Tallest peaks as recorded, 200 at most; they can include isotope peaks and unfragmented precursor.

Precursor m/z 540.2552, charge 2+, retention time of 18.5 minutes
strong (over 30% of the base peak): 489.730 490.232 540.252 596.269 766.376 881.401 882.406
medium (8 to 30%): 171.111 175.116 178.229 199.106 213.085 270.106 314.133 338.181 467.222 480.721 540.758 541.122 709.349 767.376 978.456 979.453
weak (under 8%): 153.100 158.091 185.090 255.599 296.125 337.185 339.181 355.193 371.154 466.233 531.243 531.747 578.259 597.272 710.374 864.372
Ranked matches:
1. TPDGLEEYR, 99%
Modified residues: none; Chemical formula: C46H70N12O18; Monoisotopic mass: 1078.4931 Da; Precursor mass error: +2.5 ppm; Explained intensity: 92%; Cleavages seen: 8 of 8; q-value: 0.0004; Measured neutral mass: 1078.496 Da
Annotation:
- 175.116: y1
- 338.181: y2
- 467.222: y3
- 596.269: y4
- 709.349: y5
- 766.376: y6
- 881.401: y7
- 978.456: y8
- 489.730: y8++
- 199.106: b2
- 314.133: b3
- 371.154: b4
- 158.091: y1-NH3
- 578.259: y4-H2O
- 864.372: y7-NH3
- 480.721: y8-H2O++
- 296.125: b3-H2O
- 466.233: b5-H2O
- 171.111: a2
- 531.243: precursor-H2O++
- 540.252: precursor++
- 185.090: int(PD-CO)
- 213.085: int(PD)
- 270.106: int(PDG)
- 339.181: y2 iso1
- 490.232: y8++ iso1
- 531.747: precursor-H2O++ iso1
- 540.758: precursor++ iso1
- 597.272: y4 iso1
- 767.376: y6 iso1
- 882.406: y7 iso1
- 979.453: y8 iso1

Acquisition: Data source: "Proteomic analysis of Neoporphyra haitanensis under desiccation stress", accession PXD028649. This one is from Pyropia haitanensis. Sample conditions: material: thalli; treatment: hydrated (control). Protein digestion was performed with trypsin. Acquired on Orbitrap Fusion Lumos with HCD.